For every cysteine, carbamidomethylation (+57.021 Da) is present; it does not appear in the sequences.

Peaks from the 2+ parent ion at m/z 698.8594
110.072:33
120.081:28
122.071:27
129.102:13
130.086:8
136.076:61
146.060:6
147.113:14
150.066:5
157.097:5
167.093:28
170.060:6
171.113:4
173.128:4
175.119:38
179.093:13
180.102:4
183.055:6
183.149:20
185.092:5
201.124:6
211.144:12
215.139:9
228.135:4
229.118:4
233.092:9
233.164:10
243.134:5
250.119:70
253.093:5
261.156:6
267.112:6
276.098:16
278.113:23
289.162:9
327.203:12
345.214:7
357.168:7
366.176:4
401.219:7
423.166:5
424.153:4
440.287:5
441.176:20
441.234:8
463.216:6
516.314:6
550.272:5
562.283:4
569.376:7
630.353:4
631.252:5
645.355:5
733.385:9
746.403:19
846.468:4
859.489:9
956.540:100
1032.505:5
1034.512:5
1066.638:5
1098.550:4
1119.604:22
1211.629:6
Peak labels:
175.119 → y_1
516.314 → y_4
645.355 → y_5
746.403 → y_6
859.489 → y_7
956.540 → y_8
1119.604 → y_9
278.113 → b_2
441.176 → b_3
423.166 → b_3-H2O
424.153 → b_3-NH3
250.119 → a_2
183.149 → internal PI-CO
201.124 → internal LD-CO
211.144 → internal PI
215.139 → internal IT
229.118 → internal LD
243.134 → internal EI
441.234 → internal PITE
136.076 → immonium Y
Best candidate: NYYPITEILDR
Probability correct: 0.99
Close rivals: none
PTMs: none
Formula: C64H97N15O20
Theoretical neutral mass: 1395.7034 Da
Precursor mass error: +0.6 ppm
Intensity explained: 54%
Precursor neutral mass: 1395.704 Da
Order not fixed by the main ion series: N1-Y2, I8-D10

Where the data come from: The study's record names Spodoptera frugiperda and Trichoplusia ni. Recorded for this sample: strain: Sf21; material: cells; extract: tryptic peptides, high pH reversed-phase prefractionated; method: MaxQuant Andromeda peak list, HCD FTMS. Protease for the digest: trypsin. These are deconvoluted peaks, so an ion of higher charge, the precursor included, can appear at its 1+ m/z.